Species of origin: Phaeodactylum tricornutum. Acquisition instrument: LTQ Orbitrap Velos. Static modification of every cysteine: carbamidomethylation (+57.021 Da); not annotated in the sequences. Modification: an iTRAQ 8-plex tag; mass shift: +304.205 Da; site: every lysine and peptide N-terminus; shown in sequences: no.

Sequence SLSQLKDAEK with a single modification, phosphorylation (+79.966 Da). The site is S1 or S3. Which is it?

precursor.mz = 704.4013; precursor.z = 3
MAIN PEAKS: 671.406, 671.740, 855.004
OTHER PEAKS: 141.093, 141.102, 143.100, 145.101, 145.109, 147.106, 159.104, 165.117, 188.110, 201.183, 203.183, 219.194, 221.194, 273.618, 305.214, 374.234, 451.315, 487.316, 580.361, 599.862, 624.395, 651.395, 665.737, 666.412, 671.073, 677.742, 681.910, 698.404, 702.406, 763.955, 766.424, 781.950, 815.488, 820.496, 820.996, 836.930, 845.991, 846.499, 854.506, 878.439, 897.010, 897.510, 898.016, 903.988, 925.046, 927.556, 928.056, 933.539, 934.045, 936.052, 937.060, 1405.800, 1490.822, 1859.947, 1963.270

The location is S1: S(ph)LSQLKDAEK. y8++ at 763.955 and y9++ at 820.496 can be explained by S1 but not by S3.

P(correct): 0.98
Explained peaks:
ion	m/z
y1	451.315
y2	580.361
y3	651.395
y4	766.424
y5++	599.862
y8++	763.955
y9++	820.496
b2-H3PO4	487.316
b4-H3PO4	702.406
b5-H3PO4	815.488
b6-H3PO4++	624.395
b7-H3PO4++	681.910
b9-H3PO4++	781.950
parent-H3PO4+++	671.740
parent-H2O+++	698.404
whole tag	305.214
y9++ 13C	820.996